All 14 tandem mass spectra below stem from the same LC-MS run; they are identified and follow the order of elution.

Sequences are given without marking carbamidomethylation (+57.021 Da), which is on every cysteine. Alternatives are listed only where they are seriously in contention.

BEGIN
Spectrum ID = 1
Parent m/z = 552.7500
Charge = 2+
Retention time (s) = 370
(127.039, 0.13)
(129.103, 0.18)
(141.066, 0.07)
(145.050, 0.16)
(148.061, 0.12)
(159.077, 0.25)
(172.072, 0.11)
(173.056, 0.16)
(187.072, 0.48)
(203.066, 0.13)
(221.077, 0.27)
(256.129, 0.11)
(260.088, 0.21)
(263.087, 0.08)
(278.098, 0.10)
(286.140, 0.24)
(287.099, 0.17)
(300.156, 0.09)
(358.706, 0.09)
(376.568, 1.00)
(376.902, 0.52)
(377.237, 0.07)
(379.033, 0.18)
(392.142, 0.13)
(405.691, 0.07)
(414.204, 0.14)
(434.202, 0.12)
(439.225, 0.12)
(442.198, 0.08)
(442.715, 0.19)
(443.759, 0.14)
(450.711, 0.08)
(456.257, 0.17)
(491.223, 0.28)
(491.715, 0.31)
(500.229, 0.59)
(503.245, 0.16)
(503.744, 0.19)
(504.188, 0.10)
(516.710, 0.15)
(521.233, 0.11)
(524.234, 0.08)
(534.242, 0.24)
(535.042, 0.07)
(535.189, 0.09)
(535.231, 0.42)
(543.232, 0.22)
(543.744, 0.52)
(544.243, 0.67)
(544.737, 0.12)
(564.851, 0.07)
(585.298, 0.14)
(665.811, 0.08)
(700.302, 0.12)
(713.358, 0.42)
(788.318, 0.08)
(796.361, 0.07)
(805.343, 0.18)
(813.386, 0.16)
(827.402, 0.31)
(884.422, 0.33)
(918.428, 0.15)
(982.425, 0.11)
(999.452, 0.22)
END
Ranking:
- GEIREQNGDS (confident, 99%)
Formula: C42H69N15O20; Matched intensity: 57%; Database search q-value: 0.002; Source protein: Cytochrome b-c1 complex subunit 2, mitochondrial (UQCRC2, P22695)
What each peak is:
221.08 y2
278.10 y3
392.14 y4
805.34 y7
918.43 y8
524.23 y9 2+
187.07 b2
300.16 b3
456.26 b4
585.30 b5
713.36 b6
827.40 b7
414.20 b7 2+
884.42 b8
442.72 b8 2+
999.45 b9
500.23 b9 2+
203.07 y2-H2O
260.09 y3-H2O
788.32 y7-NH3
450.71 y8-H2O 2+
405.69 b7-NH3 2+
434.20 b8-NH3 2+
982.43 b9-NH3
491.22 b9-H2O 2+
491.72 b9-NH3 2+
159.08 a2
543.74 precursor-H2O 2+
172.07 NG internal
173.06 GD internal
287.10 NGD internal
544.24 precursor-H2O 2+ isotope
544.74 precursor-H2O 2+ 2nd isotope

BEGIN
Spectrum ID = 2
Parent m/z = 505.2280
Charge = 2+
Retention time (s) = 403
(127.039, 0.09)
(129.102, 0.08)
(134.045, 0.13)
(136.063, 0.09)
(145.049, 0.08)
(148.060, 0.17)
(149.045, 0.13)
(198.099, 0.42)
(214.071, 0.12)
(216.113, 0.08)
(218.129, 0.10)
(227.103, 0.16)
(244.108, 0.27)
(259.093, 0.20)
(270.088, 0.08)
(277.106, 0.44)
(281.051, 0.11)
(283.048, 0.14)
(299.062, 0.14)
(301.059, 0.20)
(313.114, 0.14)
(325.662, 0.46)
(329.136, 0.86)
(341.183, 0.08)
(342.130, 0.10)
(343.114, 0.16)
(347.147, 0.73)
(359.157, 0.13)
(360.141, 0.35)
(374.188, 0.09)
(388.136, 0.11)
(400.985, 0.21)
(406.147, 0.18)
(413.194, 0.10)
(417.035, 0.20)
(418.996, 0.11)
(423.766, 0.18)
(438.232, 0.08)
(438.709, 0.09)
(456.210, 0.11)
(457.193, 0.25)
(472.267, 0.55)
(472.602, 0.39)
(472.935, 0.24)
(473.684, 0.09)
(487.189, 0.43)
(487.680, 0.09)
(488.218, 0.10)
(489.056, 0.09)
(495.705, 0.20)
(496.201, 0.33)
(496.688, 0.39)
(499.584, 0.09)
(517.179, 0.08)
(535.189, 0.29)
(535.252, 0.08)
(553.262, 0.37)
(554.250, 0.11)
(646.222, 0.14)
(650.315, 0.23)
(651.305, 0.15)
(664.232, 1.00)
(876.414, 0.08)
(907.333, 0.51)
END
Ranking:
- KDDPPPPED (confident, 99%)
Formula: C43H64N10O18; Matched intensity: 21%; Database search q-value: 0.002; Source protein: S-phase kinase-associated protein 1 (SKP1, P63208)
What each peak is:
134.05 y1
360.14 y3
457.19 y4
554.25 y5
651.31 y6
359.16 b3
456.21 b4
553.26 b5
650.32 b6
325.66 b6 2+
374.19 b7 2+
876.41 b8
438.71 b8 2+
227.10 b2-NH3
342.13 b3-NH3
535.25 b5-H2O

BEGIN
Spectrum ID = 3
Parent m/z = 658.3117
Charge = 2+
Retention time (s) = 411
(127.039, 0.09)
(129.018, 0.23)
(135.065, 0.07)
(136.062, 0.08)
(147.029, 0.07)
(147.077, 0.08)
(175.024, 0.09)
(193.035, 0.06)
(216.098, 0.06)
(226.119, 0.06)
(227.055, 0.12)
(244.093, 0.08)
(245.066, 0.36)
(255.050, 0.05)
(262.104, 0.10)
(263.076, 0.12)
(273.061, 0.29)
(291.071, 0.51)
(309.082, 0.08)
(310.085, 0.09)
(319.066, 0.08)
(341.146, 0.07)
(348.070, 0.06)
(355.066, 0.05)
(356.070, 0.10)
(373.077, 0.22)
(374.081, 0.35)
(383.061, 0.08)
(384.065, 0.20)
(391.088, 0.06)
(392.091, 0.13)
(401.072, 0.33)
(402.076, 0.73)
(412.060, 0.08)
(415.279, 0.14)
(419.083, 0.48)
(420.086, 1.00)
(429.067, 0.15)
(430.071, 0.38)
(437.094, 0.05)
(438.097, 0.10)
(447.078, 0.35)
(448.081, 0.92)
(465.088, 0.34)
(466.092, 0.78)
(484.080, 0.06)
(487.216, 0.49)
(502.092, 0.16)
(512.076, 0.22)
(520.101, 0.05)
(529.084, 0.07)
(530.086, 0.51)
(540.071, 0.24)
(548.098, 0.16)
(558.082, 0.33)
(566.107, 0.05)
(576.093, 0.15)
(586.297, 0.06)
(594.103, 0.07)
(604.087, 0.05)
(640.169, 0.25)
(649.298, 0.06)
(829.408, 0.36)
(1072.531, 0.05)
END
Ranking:
- NETQKEVPQDQ (fairly confident, 90%)
Formula: C53H86N16O23; Matched intensity: 9%; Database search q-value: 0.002; Source protein: Small ribosomal subunit protein mS23 (MRPS23, Q9Y3D9)
What each peak is:
147.08 y1
262.10 y2
487.22 y4
1072.53 y9
244.09 b2
829.41 b7
216.10 a2

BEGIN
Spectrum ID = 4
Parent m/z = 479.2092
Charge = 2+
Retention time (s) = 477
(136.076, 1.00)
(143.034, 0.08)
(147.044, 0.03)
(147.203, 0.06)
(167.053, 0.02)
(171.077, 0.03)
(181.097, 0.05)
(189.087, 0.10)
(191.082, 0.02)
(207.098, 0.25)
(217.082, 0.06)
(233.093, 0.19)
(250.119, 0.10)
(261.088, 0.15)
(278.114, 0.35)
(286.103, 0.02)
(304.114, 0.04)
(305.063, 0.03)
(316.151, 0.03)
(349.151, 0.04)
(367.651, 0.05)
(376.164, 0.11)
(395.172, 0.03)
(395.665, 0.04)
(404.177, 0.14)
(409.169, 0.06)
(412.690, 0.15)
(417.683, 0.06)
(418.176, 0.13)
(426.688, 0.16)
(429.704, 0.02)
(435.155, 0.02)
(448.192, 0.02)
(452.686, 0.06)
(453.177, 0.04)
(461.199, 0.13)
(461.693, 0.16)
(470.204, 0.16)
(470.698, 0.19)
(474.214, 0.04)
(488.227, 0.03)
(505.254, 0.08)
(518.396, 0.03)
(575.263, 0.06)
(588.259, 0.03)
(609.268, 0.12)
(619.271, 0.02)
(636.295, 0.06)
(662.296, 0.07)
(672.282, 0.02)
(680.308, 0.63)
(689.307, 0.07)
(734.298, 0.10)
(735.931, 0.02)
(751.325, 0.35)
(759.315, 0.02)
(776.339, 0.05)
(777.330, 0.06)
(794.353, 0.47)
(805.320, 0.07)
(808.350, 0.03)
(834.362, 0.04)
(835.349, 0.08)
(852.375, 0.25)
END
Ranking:
- YNARMDTS (confident, 99%)
Formula: C38H60N12O15S; Matched intensity: 75%; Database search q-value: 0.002; Source protein: THO complex subunit 4 (ALYREF, Q86V81)
What each peak is:
207.10 y2
609.27 y5
680.31 y6
794.35 y7
278.11 b2
349.15 b3
505.25 b4
636.30 b5
751.33 b6
376.16 b6 2+
852.38 b7
426.69 b7 2+
189.09 y2-H2O
304.11 y3-H2O
435.16 y4-H2O
662.30 y6-H2O
776.34 y7-H2O
777.33 y7-NH3
261.09 b2-NH3
488.23 b4-NH3
619.27 b5-NH3
734.30 b6-NH3
367.65 b6-NH3 2+
834.36 b7-H2O
835.35 b7-NH3
417.68 b7-H2O 2+
418.18 b7-NH3 2+
250.12 a2
470.20 precursor-H2O 2+
470.70 precursor-NH3 2+
217.08 DT internal
474.21 ARMD internal
136.08 imm(Y)

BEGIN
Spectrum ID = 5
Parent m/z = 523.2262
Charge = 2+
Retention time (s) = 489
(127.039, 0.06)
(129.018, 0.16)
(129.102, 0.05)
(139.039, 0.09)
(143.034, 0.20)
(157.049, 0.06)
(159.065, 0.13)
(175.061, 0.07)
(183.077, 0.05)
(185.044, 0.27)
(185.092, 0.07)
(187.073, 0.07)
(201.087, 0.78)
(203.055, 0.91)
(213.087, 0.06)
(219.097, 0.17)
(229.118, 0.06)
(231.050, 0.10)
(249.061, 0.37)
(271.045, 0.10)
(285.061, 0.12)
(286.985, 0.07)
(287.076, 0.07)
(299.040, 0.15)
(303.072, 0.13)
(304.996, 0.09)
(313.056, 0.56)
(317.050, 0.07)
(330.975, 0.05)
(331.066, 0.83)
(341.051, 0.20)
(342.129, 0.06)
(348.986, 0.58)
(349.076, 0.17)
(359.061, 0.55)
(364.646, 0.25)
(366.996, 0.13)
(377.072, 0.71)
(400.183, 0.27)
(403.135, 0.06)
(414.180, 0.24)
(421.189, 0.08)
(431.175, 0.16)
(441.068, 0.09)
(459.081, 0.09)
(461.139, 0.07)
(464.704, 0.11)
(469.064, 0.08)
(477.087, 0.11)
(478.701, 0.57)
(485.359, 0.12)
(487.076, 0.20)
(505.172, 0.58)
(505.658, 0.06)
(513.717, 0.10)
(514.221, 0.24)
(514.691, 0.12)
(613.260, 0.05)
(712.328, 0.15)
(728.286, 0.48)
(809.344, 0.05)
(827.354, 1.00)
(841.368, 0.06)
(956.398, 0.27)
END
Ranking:
- DPERDDVEA (confident, 99%)
Formula: C41H64N12O20; Matched intensity: 32%; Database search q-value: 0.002; Source protein: Protein SCO2 homolog, mitochondrial (SCO2, O43819)
What each peak is:
219.10 y2
213.09 b2
342.13 b3
613.26 b5
728.29 b6
364.65 b6 2+
827.35 b7
414.18 b7 2+
956.40 b8
478.70 b8 2+
201.09 y2-H2O
809.34 b7-H2O
185.09 a2
514.22 precursor-H2O 2+
712.33 PERDDV internal

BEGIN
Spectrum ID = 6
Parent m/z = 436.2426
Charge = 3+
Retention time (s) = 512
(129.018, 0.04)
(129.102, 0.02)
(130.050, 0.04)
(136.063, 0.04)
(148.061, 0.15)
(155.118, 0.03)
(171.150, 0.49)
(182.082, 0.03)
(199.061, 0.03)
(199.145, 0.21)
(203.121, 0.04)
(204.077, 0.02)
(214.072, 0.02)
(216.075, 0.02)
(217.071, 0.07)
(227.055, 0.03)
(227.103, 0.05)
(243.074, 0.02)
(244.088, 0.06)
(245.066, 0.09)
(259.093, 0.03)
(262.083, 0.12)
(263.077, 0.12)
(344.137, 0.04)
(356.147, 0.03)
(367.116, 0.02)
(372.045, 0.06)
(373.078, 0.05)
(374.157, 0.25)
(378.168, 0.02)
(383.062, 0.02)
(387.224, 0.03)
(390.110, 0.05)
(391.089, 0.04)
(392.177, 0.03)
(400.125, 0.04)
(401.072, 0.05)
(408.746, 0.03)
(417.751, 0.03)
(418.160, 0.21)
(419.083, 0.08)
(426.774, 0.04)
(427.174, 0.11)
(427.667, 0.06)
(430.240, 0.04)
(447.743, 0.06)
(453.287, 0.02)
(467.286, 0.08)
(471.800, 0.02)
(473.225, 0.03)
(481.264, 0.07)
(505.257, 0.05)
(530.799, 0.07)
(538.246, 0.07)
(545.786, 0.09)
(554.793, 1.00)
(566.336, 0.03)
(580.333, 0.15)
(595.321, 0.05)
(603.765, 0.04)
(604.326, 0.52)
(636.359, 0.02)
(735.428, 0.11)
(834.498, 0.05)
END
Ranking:
- VVVDRKHVPEE (confident, 99%)
Formula: C57H95N17O18; Matched intensity: 61%; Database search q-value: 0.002; Source protein: Bleomycin hydrolase (BLMH, Q13867)
What each peak is:
148.06 y1
374.16 y3
473.23 y4
447.74 y7 2+
505.26 y8 2+
554.79 y9 2+
604.33 y10 2+
199.15 b2
834.50 b7
417.75 b7 2+
467.29 b8 2+
580.33 b10 2+
130.05 y1-H2O
259.09 y2-H2O
356.15 y3-H2O
545.79 y9-H2O 2+
595.32 y10-H2O 2+
408.75 b7-H2O 2+
171.15 a2
430.24 precursor-H2O 3+
227.10 PE internal

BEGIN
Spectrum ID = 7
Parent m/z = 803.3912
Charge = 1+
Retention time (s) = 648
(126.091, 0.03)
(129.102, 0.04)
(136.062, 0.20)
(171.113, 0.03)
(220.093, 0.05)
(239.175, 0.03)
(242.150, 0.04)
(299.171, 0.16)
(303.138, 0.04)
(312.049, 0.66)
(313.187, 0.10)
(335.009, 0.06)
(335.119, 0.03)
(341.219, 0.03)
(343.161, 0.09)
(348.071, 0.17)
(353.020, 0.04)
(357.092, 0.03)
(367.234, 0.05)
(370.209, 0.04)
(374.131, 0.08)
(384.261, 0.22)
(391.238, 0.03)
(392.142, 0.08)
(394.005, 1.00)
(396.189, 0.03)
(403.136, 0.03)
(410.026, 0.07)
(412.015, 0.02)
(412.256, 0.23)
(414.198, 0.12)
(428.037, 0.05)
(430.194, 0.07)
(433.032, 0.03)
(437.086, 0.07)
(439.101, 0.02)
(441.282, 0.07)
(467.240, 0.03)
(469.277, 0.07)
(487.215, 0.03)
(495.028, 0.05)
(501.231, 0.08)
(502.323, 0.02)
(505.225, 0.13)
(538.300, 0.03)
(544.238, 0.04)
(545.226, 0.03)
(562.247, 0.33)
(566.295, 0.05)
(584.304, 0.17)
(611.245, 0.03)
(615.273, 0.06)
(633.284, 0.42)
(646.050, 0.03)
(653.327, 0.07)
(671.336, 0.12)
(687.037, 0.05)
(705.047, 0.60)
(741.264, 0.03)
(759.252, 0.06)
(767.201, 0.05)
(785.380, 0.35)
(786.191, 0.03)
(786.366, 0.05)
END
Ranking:
- AVAGLGDSN (confident, 99%)
Formula: C32H54N10O14; Matched intensity: 42%; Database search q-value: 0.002; Source protein: Dipeptidyl peptidase 2 (DPP7, Q9UHL4)
What each peak is:
220.09 y2
335.12 y3
392.14 y4
505.23 y5
562.25 y6
633.28 y7
171.11 b2
242.15 b3
299.17 b4
412.26 b5
469.28 b6
584.30 b7
671.34 b8
374.13 y4-H2O
487.22 y5-H2O
544.24 y6-H2O
545.23 y6-NH3
615.27 y7-H2O
566.30 b7-H2O
653.33 b8-H2O
384.26 a5
441.28 a6
785.38 precursor-H2O
786.37 precursor-NH3
341.22 VAGL internal
343.16 GLGD internal

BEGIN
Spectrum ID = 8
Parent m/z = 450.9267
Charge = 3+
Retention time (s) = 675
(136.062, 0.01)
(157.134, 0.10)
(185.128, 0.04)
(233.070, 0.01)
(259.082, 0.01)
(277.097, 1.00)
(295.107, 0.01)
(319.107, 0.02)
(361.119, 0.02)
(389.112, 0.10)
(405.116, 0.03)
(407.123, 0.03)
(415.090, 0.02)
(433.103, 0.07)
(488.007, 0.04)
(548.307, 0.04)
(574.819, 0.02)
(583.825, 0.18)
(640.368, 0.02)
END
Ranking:
- ALASFEVEKTKK (fairly confident, 90%)
Formula: C61H103N15O19; Matched intensity: 22%; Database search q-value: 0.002; Source protein: Protein LZIC (LZIC, Q8WZA0)
What each peak is:
548.31 y9 2+
583.83 y10 2+
640.37 y11 2+
185.13 b2
574.82 y10-H2O 2+
157.13 a2

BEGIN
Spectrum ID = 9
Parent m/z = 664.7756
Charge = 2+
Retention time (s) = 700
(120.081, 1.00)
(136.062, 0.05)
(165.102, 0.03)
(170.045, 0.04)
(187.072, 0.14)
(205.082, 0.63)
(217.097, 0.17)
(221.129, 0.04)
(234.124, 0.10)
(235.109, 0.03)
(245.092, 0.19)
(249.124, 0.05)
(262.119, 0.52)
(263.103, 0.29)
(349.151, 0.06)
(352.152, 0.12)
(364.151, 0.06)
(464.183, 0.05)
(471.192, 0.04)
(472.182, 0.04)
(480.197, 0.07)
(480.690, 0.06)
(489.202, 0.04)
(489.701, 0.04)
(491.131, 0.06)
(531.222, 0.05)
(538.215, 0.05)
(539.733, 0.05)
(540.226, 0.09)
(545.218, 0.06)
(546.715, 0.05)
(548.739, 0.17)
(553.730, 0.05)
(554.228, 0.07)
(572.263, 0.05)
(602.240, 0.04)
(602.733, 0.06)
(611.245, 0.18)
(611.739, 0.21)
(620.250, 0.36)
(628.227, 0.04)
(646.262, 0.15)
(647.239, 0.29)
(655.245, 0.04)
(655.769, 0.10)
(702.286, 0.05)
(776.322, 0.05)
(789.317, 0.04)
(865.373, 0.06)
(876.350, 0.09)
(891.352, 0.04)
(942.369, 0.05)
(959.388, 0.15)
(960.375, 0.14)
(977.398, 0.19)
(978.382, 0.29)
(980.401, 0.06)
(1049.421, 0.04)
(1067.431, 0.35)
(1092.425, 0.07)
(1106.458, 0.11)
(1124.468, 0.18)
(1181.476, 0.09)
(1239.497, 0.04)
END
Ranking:
- FNSDTHSSTFDA (confident, 99%)
Formula: C56H77N15O23; Matched intensity: 75%; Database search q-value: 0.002; Source protein: Glyceraldehyde-3-phosphate dehydrogenase (GAPDH, P04406)
What each peak is:
205.08 y2
352.15 y3
540.23 y5
865.37 y8
980.40 y9
1067.43 y10
1181.48 y11
262.12 b2
349.15 b3
464.18 b4
702.29 b6
789.32 b7
876.35 b8
977.40 b9
489.20 b9 2+
1124.47 b10
1239.50 b11
620.25 b11 2+
187.07 y2-H2O
1049.42 y10-H2O
245.09 b2-NH3
959.39 b9-H2O
960.38 b9-NH3
480.20 b9-H2O 2+
480.69 b9-NH3 2+
1106.46 b10-H2O
553.73 b10-H2O 2+
554.23 b10-NH3 2+
611.25 b11-H2O 2+
611.74 b11-NH3 2+
234.12 a2
655.77 precursor-H2O 2+
221.13 TF-CO internal
235.11 FD-CO internal
249.12 TF internal
263.10 FD internal
364.15 TFD internal
120.08 imm(F)
489.70 b9 2+ isotope

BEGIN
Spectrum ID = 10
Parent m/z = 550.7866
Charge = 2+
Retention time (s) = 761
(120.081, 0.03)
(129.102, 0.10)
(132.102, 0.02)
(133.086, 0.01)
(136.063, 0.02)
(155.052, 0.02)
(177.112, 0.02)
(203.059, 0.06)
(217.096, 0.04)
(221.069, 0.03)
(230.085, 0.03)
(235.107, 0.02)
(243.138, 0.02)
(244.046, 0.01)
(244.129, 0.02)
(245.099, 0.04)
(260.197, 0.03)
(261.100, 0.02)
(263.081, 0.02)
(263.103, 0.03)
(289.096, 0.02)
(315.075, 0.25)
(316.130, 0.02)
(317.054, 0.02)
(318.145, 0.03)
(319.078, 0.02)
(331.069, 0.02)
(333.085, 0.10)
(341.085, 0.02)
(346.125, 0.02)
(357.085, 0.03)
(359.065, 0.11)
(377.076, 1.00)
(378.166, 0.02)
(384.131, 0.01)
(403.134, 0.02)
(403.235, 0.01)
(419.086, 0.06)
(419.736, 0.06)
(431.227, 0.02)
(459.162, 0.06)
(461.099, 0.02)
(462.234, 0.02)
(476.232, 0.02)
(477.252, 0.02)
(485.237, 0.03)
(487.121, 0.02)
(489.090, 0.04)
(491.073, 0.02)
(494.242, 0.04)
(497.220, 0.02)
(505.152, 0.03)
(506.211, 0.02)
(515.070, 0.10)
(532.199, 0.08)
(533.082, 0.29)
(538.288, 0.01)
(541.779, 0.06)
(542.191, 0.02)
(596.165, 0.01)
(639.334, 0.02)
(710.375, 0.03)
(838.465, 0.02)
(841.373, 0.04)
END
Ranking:
- FDKATYDKL (fairly confident, 90%)
Formula: C51H77N11O16; Matched intensity: 12%; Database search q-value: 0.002; Source protein: Small ribosomal subunit protein eS25 (RPS25, P62851)
What each peak is:
132.10 y1
260.20 y2
538.29 y4
639.33 y5
710.38 y6
838.47 y7
419.74 y7 2+
477.25 y8 2+
263.10 b2
462.23 b4
841.37 b7
485.24 b8 2+
476.23 b8-H2O 2+
235.11 a2
541.78 precursor-H2O 2+
120.08 imm(F)

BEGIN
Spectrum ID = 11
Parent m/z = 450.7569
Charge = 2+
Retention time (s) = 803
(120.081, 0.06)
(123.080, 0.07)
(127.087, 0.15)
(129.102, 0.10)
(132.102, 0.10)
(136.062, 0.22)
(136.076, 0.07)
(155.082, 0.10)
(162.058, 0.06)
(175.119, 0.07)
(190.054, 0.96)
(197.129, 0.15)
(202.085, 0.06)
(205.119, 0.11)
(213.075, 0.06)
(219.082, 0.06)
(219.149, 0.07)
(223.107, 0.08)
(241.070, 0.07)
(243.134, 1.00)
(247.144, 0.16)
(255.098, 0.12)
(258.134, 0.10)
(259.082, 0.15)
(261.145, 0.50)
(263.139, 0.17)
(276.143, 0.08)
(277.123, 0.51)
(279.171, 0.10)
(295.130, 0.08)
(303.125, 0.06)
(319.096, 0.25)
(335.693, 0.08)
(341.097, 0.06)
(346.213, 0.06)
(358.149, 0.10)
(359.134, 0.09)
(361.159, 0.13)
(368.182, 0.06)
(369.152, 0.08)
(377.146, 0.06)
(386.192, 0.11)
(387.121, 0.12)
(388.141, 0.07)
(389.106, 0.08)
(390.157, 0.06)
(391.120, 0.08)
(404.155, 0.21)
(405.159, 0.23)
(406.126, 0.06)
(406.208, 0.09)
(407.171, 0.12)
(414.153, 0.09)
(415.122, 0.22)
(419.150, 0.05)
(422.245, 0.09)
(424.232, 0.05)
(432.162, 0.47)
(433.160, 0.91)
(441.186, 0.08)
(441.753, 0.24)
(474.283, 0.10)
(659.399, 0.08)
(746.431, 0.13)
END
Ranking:
- GPSGKLWR (fairly confident, 90%)
Formula: C41H65N13O10; Matched intensity: 9%; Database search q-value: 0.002; Source protein: Glyceraldehyde-3-phosphate dehydrogenase (GAPDH, P04406)
What each peak is:
175.12 y1
474.28 y3
659.40 y5
746.43 y6
422.25 y7 2+
155.08 b2
127.09 a2
441.75 precursor-H2O 2+

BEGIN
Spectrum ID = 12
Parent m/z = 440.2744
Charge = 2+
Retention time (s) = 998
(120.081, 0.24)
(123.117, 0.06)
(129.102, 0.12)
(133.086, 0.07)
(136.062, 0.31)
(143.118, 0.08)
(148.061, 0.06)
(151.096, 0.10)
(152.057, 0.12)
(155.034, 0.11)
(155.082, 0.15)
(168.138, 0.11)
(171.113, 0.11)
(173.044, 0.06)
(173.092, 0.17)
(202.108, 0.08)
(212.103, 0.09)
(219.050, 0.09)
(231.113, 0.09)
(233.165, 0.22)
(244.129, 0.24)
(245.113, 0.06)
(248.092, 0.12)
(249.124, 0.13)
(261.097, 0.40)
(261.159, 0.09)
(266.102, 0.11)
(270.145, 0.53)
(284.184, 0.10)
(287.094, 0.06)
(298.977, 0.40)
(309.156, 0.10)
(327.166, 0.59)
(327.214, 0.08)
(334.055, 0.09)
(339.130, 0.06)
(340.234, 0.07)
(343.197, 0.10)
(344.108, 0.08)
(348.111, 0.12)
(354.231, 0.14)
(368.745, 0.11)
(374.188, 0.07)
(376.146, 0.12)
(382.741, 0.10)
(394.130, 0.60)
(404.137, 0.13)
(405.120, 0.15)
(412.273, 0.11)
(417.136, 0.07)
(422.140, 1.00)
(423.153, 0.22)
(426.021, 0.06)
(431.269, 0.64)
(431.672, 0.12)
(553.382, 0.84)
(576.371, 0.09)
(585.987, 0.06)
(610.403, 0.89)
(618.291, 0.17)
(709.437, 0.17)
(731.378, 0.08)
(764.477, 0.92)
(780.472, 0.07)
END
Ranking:
- VARLLGPGP (confident, 99%)
Formula: C40H70N12O10; Matched intensity: 44%; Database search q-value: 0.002; Source protein: Alpha-N-acetylglucosaminidase (NAGLU, P54802)
What each peak is:
173.09 y2
270.15 y3
327.17 y4
709.44 y7
780.47 y8
171.11 b2
327.21 b3
553.38 b5
610.40 b6
354.23 b7 2+
764.48 b8
382.74 b8 2+
155.08 y2-H2O
309.16 y4-H2O
143.12 a2
431.27 precursor-H2O 2+
212.10 GPG internal

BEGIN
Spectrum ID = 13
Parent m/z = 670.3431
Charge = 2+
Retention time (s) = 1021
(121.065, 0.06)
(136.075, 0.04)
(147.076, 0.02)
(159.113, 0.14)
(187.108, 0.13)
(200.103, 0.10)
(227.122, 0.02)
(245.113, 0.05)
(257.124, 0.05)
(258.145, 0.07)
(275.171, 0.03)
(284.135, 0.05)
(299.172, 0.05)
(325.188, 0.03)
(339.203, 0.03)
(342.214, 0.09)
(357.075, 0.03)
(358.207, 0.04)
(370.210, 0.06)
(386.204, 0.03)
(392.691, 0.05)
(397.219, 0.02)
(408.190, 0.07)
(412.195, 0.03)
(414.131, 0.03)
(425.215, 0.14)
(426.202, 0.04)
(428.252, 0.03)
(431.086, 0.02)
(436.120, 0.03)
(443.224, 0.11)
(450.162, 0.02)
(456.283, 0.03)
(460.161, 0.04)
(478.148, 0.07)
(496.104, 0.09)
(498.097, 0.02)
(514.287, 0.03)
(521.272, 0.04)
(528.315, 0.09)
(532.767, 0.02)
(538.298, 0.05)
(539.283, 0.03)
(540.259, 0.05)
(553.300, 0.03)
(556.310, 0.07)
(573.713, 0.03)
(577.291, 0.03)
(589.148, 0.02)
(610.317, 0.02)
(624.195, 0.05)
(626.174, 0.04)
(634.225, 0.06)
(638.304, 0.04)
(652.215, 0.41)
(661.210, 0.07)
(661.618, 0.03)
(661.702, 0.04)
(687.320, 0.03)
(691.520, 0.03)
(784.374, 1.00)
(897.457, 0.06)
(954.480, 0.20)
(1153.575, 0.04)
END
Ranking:
- SVAQGIPFQQHQ (confident, 99%)
Formula: C59H90N18O18; Matched intensity: 60%; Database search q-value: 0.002; Source protein: Alpha-N-acetylglucosaminidase (NAGLU, P54802)
What each peak is:
147.08 y1
284.14 y2
412.20 y3
687.32 y5
784.37 y6
392.69 y6 2+
897.46 y7
954.48 y8
1153.58 y10
577.29 y10 2+
187.11 b2
258.15 b3
386.20 b4
443.22 b5
556.31 b6
425.22 b5-H2O
426.20 b5-NH3
538.30 b6-H2O
539.28 b6-NH3
159.11 a2
358.21 a4
528.32 a6
200.10 AQ internal
257.12 QQ internal
299.17 VAQ internal
370.21 AQGI internal
638.30 PFQQH internal

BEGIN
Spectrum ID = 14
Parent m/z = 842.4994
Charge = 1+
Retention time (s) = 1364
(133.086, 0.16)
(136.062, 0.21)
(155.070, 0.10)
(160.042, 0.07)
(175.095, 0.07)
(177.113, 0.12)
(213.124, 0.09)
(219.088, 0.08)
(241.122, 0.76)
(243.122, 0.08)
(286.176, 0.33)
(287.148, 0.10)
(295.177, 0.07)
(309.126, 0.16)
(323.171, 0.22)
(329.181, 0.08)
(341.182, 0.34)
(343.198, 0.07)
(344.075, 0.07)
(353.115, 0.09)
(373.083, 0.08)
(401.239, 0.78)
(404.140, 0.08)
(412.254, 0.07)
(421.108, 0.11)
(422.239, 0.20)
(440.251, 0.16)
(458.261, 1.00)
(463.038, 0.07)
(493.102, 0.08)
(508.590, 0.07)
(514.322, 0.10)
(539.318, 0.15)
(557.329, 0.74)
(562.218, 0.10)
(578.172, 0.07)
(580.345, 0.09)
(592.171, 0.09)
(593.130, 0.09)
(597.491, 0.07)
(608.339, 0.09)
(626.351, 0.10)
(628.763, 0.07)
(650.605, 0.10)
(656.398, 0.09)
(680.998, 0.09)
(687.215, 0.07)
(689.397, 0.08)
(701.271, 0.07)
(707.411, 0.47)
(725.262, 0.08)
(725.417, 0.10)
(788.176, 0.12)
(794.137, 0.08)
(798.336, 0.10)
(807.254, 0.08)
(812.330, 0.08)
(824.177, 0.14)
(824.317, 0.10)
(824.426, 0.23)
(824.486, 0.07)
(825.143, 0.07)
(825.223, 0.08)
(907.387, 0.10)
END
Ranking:
- SVVVGPSVV (confident, 99%)
Formula: C38H67N9O12; Matched intensity: 43%; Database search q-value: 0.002; Source protein: Alpha-2-HS-glycoprotein (AHSG, P12763)
What each peak is:
401.24 y4
458.26 y5
557.33 y6
656.40 y7
286.18 b3
539.32 b6
626.35 b7
725.42 b8
440.25 y5-H2O
608.34 b7-H2O
707.41 b8-H2O
824.49 precursor-H2O
341.18 VGPS internal

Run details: The sample derives from Homo sapiens. Sample conditions: strain: A375; material: melanoma cells; extract: MHC class I immunopeptides (mild acid elution); method: Orbitrap Astral, data dependent acquisition. No protease step here; the peptides were measured undigested. Fragmentation by HCD.